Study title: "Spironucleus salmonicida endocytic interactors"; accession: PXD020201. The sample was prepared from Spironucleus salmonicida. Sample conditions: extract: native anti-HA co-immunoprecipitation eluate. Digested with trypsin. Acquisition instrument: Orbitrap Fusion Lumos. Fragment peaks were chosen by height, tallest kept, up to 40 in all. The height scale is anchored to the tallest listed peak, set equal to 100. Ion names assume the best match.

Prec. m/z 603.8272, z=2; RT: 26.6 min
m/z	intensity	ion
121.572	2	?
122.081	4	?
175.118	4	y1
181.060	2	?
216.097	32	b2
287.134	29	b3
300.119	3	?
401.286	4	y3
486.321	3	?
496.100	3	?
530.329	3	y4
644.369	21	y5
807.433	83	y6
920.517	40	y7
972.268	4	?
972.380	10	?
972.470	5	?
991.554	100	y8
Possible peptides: {"SQAIYNEILR": 0.99}
PTMs: none; Calculated mass: 1205.6404 Da; Mass error: -0.5 ppm; Matched intensity: 90%; Backbone bonds with an ion: 7 of 9; Protein: BRO1 domain-containing protein (SS50377_16005, V6LTV5); Neutral mass: 1205.640 Da; Residues the ladder does not order: S1-Q2